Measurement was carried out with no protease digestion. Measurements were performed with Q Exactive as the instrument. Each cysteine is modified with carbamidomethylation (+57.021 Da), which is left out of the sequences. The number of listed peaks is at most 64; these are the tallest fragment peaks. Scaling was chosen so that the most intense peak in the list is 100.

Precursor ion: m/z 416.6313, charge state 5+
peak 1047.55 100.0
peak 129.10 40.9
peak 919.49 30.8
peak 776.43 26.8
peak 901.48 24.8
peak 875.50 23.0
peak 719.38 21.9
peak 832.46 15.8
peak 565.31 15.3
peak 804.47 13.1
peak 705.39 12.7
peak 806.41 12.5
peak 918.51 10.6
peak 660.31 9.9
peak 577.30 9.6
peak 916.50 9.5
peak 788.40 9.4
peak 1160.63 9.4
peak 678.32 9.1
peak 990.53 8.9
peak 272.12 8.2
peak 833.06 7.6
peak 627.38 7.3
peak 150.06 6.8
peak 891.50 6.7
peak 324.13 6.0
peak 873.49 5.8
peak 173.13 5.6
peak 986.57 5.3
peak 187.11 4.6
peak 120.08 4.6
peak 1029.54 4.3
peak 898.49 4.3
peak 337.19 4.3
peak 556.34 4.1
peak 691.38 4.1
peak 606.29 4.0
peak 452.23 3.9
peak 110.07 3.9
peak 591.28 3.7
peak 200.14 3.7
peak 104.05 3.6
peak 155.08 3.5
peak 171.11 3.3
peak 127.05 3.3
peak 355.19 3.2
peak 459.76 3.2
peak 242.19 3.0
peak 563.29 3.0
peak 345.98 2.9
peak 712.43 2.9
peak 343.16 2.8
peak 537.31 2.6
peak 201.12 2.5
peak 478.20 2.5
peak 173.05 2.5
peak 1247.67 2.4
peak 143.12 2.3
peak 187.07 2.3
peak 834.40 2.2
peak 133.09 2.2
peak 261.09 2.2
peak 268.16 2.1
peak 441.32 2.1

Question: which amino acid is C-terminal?
M (methionine).

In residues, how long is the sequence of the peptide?
A total of 20 residues.

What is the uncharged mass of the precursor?
Result 2078.120 Da; calc: (m/z − 1.00728) × 5.

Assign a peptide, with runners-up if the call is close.
IKGEHPGLSIGDVAKKLGEM
Estimated probability: 0.98
Other contenders: -

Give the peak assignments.
1047.55,y10
919.49,b9
776.43,y7
901.48,b9-H2O
875.50,y8
719.38,b7
832.46,b8
565.31,b5
804.47,a8
705.39,y6
577.30,y5
1160.63,y11
990.53,y9
272.12,internal GDV
150.06,y1
891.50,a9
324.13,internal GEH
173.13,internal LS-CO
1029.54,y10-H2O
691.38,a7
452.23,internal KGEH
110.07,H immonium
200.14,internal AK
104.05,M immonium
155.08,internal PG
171.11,internal GL
355.19,internal PGLS
242.19,b2
343.16,internal GDVA
537.31,a5
201.12,internal LS
173.05,internal GD
1247.67,y12
143.12,internal GL-CO
187.07,internal GE
261.09,y2-H2O
268.16,internal PGL
441.32,internal AKKL

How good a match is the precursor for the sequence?
The mass error is +0.3 ppm, as the calculated m/z is 416.6312.